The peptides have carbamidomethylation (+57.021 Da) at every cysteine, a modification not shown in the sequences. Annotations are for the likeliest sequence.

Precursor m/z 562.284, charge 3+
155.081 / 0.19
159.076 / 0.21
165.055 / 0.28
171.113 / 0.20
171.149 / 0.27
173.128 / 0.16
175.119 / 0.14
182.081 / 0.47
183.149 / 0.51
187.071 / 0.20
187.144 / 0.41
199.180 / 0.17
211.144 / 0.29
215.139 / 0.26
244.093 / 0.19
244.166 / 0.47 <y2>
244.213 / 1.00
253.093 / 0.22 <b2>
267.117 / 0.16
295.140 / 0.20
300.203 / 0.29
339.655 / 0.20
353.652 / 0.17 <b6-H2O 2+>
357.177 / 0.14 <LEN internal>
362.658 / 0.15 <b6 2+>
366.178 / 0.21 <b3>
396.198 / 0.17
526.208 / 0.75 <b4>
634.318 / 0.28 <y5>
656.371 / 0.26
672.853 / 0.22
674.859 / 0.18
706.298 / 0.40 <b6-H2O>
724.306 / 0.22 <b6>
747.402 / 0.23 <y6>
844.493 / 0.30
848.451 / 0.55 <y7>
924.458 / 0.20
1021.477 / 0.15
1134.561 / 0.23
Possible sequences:
1) HDICPTITLENFPK (0.99)
Monoisotopic mass: 1683.8290 Da
Explained intensity: 34%
Cleavages seen: 8 of 13

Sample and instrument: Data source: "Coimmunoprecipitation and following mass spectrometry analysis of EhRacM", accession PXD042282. The sample comes from Entamoeba histolytica HM-1:IMSS. Experimental condition: strain: HM-1:IMSS; material: trophozoites; genotype: HA-EhRacM overexpression; treatment: DSP crosslinking; medium: BIS medium; extract: anti-HA co-immunoprecipitation eluate. The proteins had been digested by trypsin. The mass spectrometer used for acquisition was Orbitrap Fusion Lumos.